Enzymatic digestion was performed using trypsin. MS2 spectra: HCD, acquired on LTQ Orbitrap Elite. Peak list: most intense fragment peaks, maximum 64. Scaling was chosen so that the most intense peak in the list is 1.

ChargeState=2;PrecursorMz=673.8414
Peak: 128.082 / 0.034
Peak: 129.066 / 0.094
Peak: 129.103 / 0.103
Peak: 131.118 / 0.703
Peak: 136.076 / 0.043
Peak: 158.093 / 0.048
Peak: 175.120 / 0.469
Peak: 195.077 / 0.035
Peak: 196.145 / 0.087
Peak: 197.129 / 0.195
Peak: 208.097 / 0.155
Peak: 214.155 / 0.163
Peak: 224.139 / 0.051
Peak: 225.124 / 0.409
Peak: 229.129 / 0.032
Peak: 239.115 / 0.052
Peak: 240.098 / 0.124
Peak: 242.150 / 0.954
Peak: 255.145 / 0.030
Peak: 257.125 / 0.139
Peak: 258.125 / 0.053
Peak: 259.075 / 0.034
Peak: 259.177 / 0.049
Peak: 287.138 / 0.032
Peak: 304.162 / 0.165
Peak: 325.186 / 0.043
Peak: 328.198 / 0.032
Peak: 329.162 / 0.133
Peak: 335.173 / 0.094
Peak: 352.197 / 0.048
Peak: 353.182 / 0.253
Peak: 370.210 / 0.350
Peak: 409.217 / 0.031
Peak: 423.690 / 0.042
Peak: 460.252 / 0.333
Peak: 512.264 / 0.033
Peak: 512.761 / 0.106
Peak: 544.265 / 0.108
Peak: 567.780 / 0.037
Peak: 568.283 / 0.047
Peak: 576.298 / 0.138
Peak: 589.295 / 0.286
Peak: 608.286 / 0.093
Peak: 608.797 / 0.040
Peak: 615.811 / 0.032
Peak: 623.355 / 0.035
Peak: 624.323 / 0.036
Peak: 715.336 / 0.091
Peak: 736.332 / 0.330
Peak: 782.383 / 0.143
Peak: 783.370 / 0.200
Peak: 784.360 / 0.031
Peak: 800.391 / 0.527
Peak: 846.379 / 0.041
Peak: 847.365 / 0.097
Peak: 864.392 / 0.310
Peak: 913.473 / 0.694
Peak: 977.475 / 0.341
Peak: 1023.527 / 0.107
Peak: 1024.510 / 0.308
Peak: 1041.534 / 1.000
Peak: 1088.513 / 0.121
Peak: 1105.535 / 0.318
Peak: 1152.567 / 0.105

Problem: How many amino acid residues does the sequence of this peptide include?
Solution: Peptide length = 10 residues.

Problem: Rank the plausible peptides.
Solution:
#1 LQQLQM[+15.9949]EK[+27.9949]ER [90%]

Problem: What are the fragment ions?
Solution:
158.093 y1-17
175.120 y1
214.155 a2
224.139 b2-18
225.124 b2-17
229.129 QQ-28 internal
242.150 b2
257.125 QQ internal
287.138 y2-17
304.162 y2
352.197 b3-18
353.182 b3-17
370.210 b3
423.690 y6-18(2+)
460.252 y3
544.265 y8-18(2+)
589.295 y4
736.332 y5
800.391 y6-64
846.379 y6-18
847.365 y6-17
864.392 y6
913.473 y7-64
977.475 y7
1041.534 y8-64
1088.513 y8-17
1105.535 y8

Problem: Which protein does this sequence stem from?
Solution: Transcriptional coactivator YAP1 (YAP1, P46937), residues 308 to 317.